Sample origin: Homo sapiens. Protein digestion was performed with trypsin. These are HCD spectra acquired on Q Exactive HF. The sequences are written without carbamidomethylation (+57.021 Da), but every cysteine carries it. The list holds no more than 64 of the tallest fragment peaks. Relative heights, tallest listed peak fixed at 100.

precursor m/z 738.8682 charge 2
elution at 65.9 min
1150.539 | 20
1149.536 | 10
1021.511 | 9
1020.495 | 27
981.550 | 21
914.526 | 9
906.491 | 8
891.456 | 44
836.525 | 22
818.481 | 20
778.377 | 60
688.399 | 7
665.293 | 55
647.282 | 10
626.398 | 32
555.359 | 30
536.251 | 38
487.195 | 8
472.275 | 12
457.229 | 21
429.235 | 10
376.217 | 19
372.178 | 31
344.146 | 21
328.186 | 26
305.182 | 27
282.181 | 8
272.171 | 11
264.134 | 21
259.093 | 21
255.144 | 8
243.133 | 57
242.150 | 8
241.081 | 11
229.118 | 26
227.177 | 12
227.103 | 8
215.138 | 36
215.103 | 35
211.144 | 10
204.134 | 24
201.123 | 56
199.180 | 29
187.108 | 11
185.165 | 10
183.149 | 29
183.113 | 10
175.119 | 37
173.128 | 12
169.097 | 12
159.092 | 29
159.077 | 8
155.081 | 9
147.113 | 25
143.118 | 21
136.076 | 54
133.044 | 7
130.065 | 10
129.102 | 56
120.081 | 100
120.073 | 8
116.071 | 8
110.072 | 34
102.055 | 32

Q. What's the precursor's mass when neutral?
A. From (m/z − 1.00728) × 2 we get 1475.722 Da.

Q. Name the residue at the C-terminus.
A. Lysine (K)

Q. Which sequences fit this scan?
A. VDLEELIECATGK (near certain, 99%)

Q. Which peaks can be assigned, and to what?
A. 102.055 (E immonium) | 129.102 (y1-18) | 133.044 (C(cam) immonium) | 147.113 (y1) | 187.108 (a2) | 204.134 (y2) | 215.103 (b2) | 305.182 (y3) | 328.186 (b3) | 372.178 (LEE internal) | 376.217 (y4) | 429.235 (a4) | 457.229 (b4) | 536.251 (y5) | 647.282 (y6-18) | 665.293 (y6) | 778.377 (y7) | 891.456 (y8) | 1020.495 (y9) | 1149.536 (y10)

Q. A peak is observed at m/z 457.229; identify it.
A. m/z 457.229 is due to b4, that is, the first 4 residues (VDLE), charge 1+.

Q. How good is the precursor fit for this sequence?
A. Theoretical m/z = 738.8662, thus error = +2.8 ppm.

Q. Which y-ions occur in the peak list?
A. y1, y2, y3, y4, y5, y6, y7, y8, y9 and y10.